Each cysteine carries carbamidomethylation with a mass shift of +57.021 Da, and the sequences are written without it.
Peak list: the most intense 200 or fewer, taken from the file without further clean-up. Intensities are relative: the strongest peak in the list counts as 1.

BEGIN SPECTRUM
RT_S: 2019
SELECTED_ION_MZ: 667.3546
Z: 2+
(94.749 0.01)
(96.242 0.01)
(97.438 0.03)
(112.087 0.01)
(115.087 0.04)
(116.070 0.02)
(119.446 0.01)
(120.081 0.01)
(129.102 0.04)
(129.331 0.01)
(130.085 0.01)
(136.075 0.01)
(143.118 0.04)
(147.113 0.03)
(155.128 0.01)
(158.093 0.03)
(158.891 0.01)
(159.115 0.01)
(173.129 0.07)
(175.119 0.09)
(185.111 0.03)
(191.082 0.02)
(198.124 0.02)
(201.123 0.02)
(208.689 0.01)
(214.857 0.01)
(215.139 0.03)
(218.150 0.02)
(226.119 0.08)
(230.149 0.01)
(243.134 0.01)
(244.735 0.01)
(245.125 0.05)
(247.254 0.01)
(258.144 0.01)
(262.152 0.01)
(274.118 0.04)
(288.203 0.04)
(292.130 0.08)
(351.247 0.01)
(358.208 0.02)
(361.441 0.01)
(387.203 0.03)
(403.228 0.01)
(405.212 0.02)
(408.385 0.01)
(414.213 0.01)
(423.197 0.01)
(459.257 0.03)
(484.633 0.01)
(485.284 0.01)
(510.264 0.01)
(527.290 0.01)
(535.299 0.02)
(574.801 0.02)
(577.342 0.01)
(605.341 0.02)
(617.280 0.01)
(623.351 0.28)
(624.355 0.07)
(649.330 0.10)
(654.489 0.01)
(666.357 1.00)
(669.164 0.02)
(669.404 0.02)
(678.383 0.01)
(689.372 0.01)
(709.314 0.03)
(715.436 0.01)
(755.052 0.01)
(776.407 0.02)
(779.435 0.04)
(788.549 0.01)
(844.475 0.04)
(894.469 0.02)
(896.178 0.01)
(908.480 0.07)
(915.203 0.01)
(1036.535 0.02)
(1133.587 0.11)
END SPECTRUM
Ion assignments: [(147.11, "y1+"), (218.15, "y2+"), (577.34, "y5+"), (678.38, "y6+"), (779.44, "y7+"), (908.48, "y8+"), (1036.54, "y9+"), (1133.59, "y10+"), (201.12, "b2+"), (129.10, "y1-H2O+"), (130.09, "y1-NH3+"), (715.44, "y7-CH4SO+"), (844.48, "y8-CH4SO+"), (173.13, "a2+")]
Call: SLPQETTLM(+15.99)VAK [secure, 99%]
Elemental formula: C57H100N14O20S | Calculated mass: 1332.6959 Da | Explained intensity: 15% | Bonds covered: 8 of 11

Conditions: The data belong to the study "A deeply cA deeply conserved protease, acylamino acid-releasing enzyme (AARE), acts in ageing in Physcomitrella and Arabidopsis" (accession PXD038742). Conditions of this sample: organism: Physcomitrella patens. Digestion of the proteins employed trypsin. The instrument used was Q Exactive.